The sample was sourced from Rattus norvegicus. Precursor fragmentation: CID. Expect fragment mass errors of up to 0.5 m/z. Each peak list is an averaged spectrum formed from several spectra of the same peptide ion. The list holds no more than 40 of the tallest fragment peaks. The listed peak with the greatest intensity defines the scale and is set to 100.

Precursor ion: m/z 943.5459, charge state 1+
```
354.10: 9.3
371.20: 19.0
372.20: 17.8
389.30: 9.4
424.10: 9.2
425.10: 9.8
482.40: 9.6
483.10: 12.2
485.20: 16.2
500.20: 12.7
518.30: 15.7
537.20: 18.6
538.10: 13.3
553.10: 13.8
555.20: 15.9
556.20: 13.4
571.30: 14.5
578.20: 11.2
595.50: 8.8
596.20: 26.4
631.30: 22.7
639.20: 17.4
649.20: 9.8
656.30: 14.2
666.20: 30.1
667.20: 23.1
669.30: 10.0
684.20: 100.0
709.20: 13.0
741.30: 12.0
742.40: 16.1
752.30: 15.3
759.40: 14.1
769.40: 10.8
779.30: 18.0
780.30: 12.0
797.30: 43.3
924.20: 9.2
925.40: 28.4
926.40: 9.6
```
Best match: IAQLEEIK, 0.99
Chemical formula: C42H74N10O14; Intensity explained: 55%; Cleavages seen: 6 of 7; Protein's organism: Rattus norvegicus; Residues whose order the peaks leave open: I1-A2
Fragment annotation: {"y3": 389.30, "y4": 518.30, "y5": 631.30, "y6": 759.40, "b5": 555.20, "b6": 684.20, "b7": 797.30, "y3-H2O": 371.20, "y4-H2O": 500.20, "y6-H2O": 741.30, "b5-H2O": 537.20, "b6-H2O": 666.20, "b7-H2O": 779.30, "a6": 656.30, "a7": 769.40, "parent-H2O": 925.40}